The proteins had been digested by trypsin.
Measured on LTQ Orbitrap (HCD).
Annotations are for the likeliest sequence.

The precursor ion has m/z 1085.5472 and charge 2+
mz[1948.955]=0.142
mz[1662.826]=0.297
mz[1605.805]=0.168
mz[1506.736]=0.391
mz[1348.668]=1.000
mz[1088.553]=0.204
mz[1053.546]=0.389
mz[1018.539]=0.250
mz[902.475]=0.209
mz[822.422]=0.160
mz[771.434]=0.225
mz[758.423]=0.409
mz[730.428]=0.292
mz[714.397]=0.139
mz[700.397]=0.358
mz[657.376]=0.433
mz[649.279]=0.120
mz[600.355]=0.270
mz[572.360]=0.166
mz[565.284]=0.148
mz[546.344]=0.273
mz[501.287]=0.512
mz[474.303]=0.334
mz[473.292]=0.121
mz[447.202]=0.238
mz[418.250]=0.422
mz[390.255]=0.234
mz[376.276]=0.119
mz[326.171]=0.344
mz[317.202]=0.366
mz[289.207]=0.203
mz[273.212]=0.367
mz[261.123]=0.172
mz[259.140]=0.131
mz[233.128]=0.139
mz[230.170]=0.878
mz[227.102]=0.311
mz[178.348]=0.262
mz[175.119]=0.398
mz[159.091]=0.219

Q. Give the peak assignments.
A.
y1 +R: 175.119
y4 +VVT: 474.303
y6 +PE: 700.397
y7 +A: 771.434
y8 +M: 902.475
y9 +W: 1088.553
y11 +PY: 1348.668
y13 +GT: 1506.736
y14 +V: 1605.805
b1 +(+229.16)-S: 317.202
b2 +T: 418.250
b3 +M(+15.99): 565.284
b6 +VGT: 822.422
y2-NH3: 259.140
b3-CH4SO: 501.287
b4-CH4SO: 600.355
b5-CH4SO: 657.376
b6-CH4SO: 758.423
b8-CH4SO: 1018.539
a1: 289.207
a2: 390.255
prec-CH4SO^2: 1053.546
internal PE: 227.102
internal PY-CO: 233.128
internal PY: 261.123
internal PEV: 326.171
internal PYW: 447.202
internal PYWMA: 649.279
Imm-W: 159.091
cleaved tag: 230.170

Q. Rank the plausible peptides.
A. (+229.16)-STM(+15.99)VGTPYWMAPEVVTR
Probability: 99%
Competing matches: none found

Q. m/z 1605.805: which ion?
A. The signal at m/z 1605.805 corresponds to y14, namely the last 14 residues (VGTPYWMAPEVVTR), charge 1+.